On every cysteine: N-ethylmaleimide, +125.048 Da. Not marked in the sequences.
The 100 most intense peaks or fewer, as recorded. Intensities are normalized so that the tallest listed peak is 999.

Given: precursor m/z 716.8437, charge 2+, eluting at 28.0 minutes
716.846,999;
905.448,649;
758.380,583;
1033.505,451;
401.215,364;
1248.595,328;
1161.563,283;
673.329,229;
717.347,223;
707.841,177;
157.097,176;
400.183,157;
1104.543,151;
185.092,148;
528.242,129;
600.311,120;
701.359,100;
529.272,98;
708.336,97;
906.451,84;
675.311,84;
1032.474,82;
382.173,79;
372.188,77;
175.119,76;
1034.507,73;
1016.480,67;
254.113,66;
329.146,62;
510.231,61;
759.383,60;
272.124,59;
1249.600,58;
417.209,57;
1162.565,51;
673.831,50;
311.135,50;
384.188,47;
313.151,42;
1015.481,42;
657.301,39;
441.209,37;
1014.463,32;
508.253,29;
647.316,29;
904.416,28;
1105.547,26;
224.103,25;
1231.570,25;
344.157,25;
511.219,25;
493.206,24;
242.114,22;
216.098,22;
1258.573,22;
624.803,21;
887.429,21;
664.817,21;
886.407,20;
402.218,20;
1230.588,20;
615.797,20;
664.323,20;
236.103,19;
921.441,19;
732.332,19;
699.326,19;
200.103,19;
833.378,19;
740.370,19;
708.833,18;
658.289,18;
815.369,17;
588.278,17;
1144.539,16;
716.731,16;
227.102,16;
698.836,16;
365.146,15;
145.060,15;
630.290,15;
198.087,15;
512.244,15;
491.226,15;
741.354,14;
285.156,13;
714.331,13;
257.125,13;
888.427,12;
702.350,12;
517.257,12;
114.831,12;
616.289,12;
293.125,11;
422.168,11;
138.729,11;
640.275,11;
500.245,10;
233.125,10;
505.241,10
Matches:
* SPSGAQFGTAQPER | near certain
Modifications: none | Elemental formula: C60H93N19O22 | Theoretical neutral mass: 1431.6743 Da | Error: -1.0 ppm | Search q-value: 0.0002 | Stretches of unproven order: P12-E13
Marked peaks: 716.846 (p^2+), 905.448 (y8), 758.380 (y7), 1033.505 (y9), 401.215 (y3), 1248.595 (y12), 1161.563 (y11), 673.329 (y13^2+), 717.347 (p^2+ iso1), 707.841 (p-H2O^2+), 157.097 (a2), 400.183 (b5), 1104.543 (y10), 185.092 (b2), 528.242 (b6), 600.311 (y5), 701.359 (y6), 529.272 (y4), 708.336 (p-H2O^2+ iso1), 906.451 (y8 iso1), 675.311 (b7), 1032.474 (b11), 382.173 (b5-H2O), 372.188 (a5), 175.119 (y1), 1034.507 (y9 iso1), 1016.480 (y9-NH3), 254.113 (b3-H2O), 329.146 (b4), 510.231 (b6-H2O), 759.383 (y7 iso1), 272.124 (b3), 1249.600 (y12 iso1), 1162.565 (y11 iso1), 673.831 (y13^2+ iso1), 311.135 (b4-H2O), 384.188 (y3-NH3), 313.151 (int(PSGA)), 657.301 (b7-H2O), 441.209 (int(PSGAQ)), 1014.463 (b11-H2O), 508.253 (y9-H2O^2+), 647.316 (a7), 904.416 (b10), 1105.547 (y10 iso1), 224.103 (int(PSG-H2O)), 1231.570 (y12-NH3), 344.157 (int(SGAQ)), 511.219 (b6-NH3), 242.114 (int(PSG)), 216.098 (int(SGA)), 1258.573 (b13), 624.803 (y12^2+), 887.429 (y8-H2O), 664.817 (y13-NH3^2+), 886.407 (b10-H2O), 402.218 (y3 iso1), 1230.588 (y12-H2O), 615.797 (y12-H2O^2+), 664.323 (y13-H2O^2+), 732.332 (b8), 200.103 (int(AQ)), 833.378 (b9), 740.370 (y7-H2O), 708.833 (p-H2O^2+ iso2), 658.289 (b7-NH3), 815.369 (b9-H2O), 588.278 (int(PSGAQF)), 1144.539 (y11-NH3), 227.102 (int(PE)), 145.060 (int(SG)), 198.087 (int(SGA-H2O)), 512.244 (y4-NH3), 741.354 (y7-NH3), 257.125 (int(GAQ)), 888.427 (y8-H2O iso1), 517.257 (y9^2+), 616.289 (y12-NH3^2+), 500.245 (a6)

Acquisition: The study's record names Yarrowia lipolytica and Rhodotorula toruloides. Protein cleavage by trypsin. Fragmentation: HCD.